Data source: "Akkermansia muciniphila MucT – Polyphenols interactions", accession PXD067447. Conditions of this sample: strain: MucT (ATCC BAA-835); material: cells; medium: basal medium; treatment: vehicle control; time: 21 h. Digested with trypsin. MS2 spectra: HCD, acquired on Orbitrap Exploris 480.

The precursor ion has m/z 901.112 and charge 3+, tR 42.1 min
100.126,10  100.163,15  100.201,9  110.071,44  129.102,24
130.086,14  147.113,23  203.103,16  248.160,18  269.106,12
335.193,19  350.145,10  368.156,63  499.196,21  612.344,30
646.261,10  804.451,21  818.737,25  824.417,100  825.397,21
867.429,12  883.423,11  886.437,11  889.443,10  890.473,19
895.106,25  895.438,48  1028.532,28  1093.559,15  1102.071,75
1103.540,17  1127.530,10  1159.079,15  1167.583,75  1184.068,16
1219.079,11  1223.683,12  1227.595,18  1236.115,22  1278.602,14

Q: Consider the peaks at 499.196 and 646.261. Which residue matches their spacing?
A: Here the gap is 147.065, a match for phenylalanine (F) with its residue mass of 147.068.

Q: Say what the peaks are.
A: 110.071: immonium H, 129.102: y1-H2O, 130.086: y1-NH3, 147.113: y1, 203.103: a2, 248.160: y2, 269.106: int. HM, 335.193: y3, 350.145: b3-H2O, 368.156: b3, 499.196: b4, 612.344: y10++, 646.261: b5, 804.451: y13++, 824.417: y20+++, 867.429: y21+++, 890.473: y15++, 895.106: prec-H2O+++, 895.438: prec-NH3+++, 1028.532: y17++, 1093.559: y18-NH3++, 1102.071: y18++, 1127.530: b18++, 1159.079: y19-NH3++, 1167.583: y19++, 1184.068: b19++, 1219.079: b20-NH3++, 1223.683: y10, 1227.595: b20++, 1236.115: y20++

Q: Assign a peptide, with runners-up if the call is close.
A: TEHMFFEGDRIDFVREMILSTK
Estimated confidence: 99%
Close rivals: none found